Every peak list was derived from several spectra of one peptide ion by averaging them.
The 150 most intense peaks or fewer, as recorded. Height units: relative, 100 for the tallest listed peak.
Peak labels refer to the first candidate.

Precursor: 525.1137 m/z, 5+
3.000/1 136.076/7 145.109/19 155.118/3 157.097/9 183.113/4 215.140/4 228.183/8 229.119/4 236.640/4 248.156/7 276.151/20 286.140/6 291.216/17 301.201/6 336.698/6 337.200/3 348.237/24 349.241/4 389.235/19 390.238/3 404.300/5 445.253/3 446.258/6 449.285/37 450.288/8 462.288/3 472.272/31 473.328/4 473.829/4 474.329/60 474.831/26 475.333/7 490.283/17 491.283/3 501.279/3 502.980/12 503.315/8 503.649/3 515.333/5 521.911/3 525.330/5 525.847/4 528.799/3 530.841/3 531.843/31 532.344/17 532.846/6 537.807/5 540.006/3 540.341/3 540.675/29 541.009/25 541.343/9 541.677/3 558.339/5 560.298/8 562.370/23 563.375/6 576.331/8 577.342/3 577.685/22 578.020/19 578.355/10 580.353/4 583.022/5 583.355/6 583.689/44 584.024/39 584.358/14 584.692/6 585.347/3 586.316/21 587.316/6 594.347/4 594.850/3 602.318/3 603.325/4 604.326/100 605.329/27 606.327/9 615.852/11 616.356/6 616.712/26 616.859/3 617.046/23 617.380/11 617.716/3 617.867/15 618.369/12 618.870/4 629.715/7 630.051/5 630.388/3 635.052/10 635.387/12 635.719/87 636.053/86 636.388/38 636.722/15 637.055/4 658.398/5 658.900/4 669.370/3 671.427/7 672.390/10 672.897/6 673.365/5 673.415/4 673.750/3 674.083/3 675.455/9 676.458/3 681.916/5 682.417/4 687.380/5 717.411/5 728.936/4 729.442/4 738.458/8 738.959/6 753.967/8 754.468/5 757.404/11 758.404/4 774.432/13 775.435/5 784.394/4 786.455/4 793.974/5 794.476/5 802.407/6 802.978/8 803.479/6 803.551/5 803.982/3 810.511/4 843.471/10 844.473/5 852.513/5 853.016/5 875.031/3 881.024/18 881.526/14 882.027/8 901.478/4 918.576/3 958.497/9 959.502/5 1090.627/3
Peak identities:
b4: 604.326
y14^3: 635.719
y14^3 M+1: 636.053
y6^2: 474.329
y12^3: 583.689
y12^3 M+1: 584.024
y14^3 M+2: 636.388
y3: 449.285
y7^2: 531.843
b3-H2O: 472.272
y11^3: 540.675
b4 M+1: 605.329
y6^2 M+1: 474.831
y13^3: 616.712
y11^3 M+1: 541.009
y2: 348.237
y4: 562.370
y13^3 M+1: 617.046
b4-H2O: 586.316
b1: 276.151
intact tag: 145.109
b2: 389.235
y7^2 M+1: 532.344
b3: 490.283
y1: 291.216
y14^3 M+3: 636.722
y9^2: 617.867
y12^3 M+2: 584.358
b6: 774.432
y9^2 M+1: 618.369
y10^3: 502.980
b6-NH3: 757.404
y13^3 M+2: 617.380
b4 M+2: 606.327
int GV: 157.097
y5: 675.455
y11^3 M+2: 541.343
a4: 576.331
y3 M+1: 450.288
y10^2: 753.967
y10^3 M+1: 503.315
y6^2 M+2: 475.333
a1: 248.156
y4 M+1: 563.375
y12^3 M+3: 584.692
int GVE: 286.140
y7^2 M+2: 532.846
b4-H2O M+1: 587.316
b5: 717.411
int LK(+144.10)GD: 558.339
int ELK(+144.10): 515.333
b6 M+1: 775.435
y10^2 M+1: 754.468
int LT: 215.140
y9^2 M+2: 618.870
y15^3: 673.415
y11^2: 810.511
int VE: 229.119
y2 M+1: 349.241
b6-NH3 M+1: 758.404
y8-H2O^2: 580.353
b2 M+1: 390.238
y10^3 M+2: 503.649
y5 M+1: 676.458
a4 M+1: 577.342
y13^3 M+3: 617.716
y15^3 M+2: 674.083
int K(+144.10)GD: 445.253
y12^2: 875.031
y15^3 M+1: 673.750
b3 M+1: 491.283
y11^3 M+3: 541.677
a3: 462.288
Matches: {"(+144.10)-MLTNIGVELK(+144.10)GDDK(+144.10)LLTGK(+144.10)": "99%"}
Cleavages seen: 17 of 18

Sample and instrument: Species of origin: Plasmodium falciparum. The technique used to fragment the peptides was HCD.